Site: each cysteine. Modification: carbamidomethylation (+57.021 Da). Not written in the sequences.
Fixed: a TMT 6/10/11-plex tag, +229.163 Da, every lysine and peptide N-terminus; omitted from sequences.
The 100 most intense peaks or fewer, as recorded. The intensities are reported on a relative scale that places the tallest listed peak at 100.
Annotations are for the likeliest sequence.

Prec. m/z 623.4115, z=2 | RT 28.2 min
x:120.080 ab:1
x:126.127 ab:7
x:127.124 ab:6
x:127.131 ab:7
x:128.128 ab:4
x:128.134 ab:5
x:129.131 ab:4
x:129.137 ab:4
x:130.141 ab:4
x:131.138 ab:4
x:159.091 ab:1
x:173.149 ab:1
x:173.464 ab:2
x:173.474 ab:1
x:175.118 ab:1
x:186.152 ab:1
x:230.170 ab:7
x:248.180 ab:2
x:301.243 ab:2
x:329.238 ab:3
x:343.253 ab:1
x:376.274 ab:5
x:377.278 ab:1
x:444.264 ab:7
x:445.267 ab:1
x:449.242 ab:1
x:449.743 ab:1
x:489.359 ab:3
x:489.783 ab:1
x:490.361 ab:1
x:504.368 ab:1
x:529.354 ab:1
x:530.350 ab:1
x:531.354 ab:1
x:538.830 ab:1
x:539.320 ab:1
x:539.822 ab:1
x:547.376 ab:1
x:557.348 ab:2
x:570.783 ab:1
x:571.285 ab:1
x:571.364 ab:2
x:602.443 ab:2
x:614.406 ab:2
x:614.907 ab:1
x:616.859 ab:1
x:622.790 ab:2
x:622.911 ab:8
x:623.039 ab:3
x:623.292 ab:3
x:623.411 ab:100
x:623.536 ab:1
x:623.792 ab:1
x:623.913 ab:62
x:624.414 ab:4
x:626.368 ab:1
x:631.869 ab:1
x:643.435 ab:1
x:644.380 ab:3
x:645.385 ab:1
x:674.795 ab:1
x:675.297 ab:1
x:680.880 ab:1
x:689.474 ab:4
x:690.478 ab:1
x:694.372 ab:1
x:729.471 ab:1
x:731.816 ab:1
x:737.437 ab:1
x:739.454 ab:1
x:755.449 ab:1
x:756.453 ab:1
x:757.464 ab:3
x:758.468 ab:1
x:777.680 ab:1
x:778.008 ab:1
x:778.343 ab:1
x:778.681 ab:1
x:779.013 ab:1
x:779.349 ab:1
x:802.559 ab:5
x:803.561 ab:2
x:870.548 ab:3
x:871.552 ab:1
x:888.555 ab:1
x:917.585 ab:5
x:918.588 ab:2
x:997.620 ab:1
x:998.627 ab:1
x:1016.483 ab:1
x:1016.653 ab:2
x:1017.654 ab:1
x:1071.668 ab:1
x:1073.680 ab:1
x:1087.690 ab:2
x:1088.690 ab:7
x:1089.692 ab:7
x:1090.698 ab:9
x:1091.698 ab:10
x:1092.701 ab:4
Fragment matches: reporter ion (126.13), reporter ion (127.12), reporter ion (127.13), reporter ion (128.13), reporter ion (128.13), reporter ion (129.13), reporter ion (129.14), reporter ion (130.14), reporter ion (131.14), intact tag (230.17), a(1)+ (301.24), b(1)+ (329.24), y(1)+ (376.27), y(1)+ M+1 (377.28), b(2)+ (444.26), b(2)+ M+1 (445.27), y(2)+ (489.36), y(2)+ M+1 (490.36), a(3)+ (529.35), b(3)+ (557.35), y(3)+ (602.44), precursor-H2O++ (614.41), precursor-H2O++ M+1 (614.91), precursor++ (623.41), precursor++ M+1 (623.91), precursor++ M+2 (624.41), b(4)-H2O+ (626.37), b(4)+ (644.38), b(4)+ M+1 (645.39), y(4)+ (689.47), y(4)+ M+1 (690.48), a(5)+ (729.47), b(5)-H2O+ (739.45), b(5)+ (757.46), b(5)+ M+1 (758.47), y(5)+ (802.56), y(5)+ M+1 (803.56), b(6)+ (870.55), b(6)+ M+1 (871.55), y(6)+ (917.59), y(6)+ M+1 (918.59)
Sequences that fit:
- VDLSILK, probability 0.99
Modified residues: only the fixed ones; Calculated monoisotopic mass: 1244.8110 Da; Error: -2.0 ppm; Share of listed intensity explained: 75%; Protein's organism: Chaetomium thermophilum; Precursor neutral mass: 1244.808 Da; Order not fixed by the main ion series: none

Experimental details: Species: Thermochaetoides thermophila. Recorded for this sample: strain: CGMCC 3.17990; material: mycelium; medium: CCM medium; time: 3 days growth; temperature: 30, 50 and 55 °C mixed in one TMT set; fraction: 17. The digesting enzyme was trypsin. Instrument and fragmentation method: Q Exactive Plus, HCD.